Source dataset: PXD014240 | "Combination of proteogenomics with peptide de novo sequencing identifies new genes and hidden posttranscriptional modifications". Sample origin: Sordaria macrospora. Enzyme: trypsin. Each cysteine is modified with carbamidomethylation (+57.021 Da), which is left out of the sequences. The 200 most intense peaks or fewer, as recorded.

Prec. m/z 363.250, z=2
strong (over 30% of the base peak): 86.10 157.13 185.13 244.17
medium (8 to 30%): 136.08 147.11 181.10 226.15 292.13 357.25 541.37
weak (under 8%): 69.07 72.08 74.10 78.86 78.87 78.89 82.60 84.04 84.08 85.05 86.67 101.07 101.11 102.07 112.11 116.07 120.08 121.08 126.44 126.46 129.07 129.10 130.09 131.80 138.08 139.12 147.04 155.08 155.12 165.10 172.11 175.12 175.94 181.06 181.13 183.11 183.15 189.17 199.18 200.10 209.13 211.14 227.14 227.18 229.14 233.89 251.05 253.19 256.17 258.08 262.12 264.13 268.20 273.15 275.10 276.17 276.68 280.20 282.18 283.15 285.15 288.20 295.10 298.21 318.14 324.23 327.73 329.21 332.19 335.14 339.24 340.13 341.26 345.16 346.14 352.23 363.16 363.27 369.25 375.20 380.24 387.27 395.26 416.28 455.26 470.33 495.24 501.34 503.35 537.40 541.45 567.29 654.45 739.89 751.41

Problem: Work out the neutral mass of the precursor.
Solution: Evaluating 2 × (m/z − 1.00728) gives 724.485 Da.

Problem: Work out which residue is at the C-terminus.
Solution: It is lysine (K).

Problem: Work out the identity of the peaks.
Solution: imm. K-NH3 (84.08) | imm. L/I (86.10) | imm. K (101.11) | y1-H2O (129.10) | y1-NH3 (130.09) | y1 (147.11) | a2 (157.13) | internal LP-CO (183.15) | b2 (185.13) | internal IL-CO (199.18) | internal LP (211.14) | y2-H2O (226.15) | y2-NH3 (227.14) | internal IL (227.18) | y2 (244.17) | b3 (256.17) | internal LAI (298.21) | internal ILP (324.23) | y6++ (327.73) | y3-H2O (339.24) | a4 (341.26) | y3 (357.25) | b4 (369.25) | internal AILP (395.26) | y4 (470.33) | y5 (541.37) | y6 (654.45)

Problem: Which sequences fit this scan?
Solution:
* ALAILPK [99%]

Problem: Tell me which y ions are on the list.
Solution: y1, y2, y3, y4, y5 and y6.

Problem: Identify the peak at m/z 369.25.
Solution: The ion observed at m/z 369.25 is b4. It represents the first 4 residues (ALAI), charge 1+.